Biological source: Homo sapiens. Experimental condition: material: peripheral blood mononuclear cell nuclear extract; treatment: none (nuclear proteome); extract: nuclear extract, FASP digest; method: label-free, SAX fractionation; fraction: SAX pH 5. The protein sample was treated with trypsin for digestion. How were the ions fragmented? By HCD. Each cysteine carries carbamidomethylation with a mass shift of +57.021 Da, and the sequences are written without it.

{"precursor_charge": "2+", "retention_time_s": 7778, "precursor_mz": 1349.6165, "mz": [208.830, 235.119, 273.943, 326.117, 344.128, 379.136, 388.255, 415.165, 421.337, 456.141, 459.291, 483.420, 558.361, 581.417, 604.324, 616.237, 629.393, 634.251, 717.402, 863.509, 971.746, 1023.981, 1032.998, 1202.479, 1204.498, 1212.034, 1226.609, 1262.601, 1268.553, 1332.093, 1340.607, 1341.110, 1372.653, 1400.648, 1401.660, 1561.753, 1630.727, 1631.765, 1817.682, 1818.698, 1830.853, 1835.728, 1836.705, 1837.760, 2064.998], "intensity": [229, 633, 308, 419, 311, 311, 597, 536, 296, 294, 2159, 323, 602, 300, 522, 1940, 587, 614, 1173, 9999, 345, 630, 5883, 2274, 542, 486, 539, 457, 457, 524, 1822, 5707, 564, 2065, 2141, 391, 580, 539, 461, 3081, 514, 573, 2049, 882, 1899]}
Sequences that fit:
1. QTMASDPHSLEEFCSDPHAVAGALK (prob. 90%)
Mods: only the fixed ones; Elemental formula: C114H176N32O40S2; Calculated mass: 2697.2163 Da; Precursor error: +0.8 ppm; Bonds covered: 9 of 24; Residues whose order the peaks leave open: Q1-D6, P7-H8, S9-L10, F13-D16, P17-H18, G22-K25
Fragment assignments: y4 = 388.255; y5 = 459.291; y6 = 558.361; y7 = 629.393; y9 = 863.509; y13 = 1372.653; y15 = 1630.727; y17 = 1830.853; y19 = 2064.998; y19²⁺ = 1032.998; b6 = 634.251; b16 = 1835.728; y19-H2O²⁺ = 1023.981; b3-NH3 = 344.128; b4-NH3 = 415.165; b6-H2O = 616.237; b16-H2O = 1817.682; b16-NH3 = 1818.698; prec-H2O²⁺ = 1340.607; prec-NH3²⁺ = 1341.110; int. PH = 235.119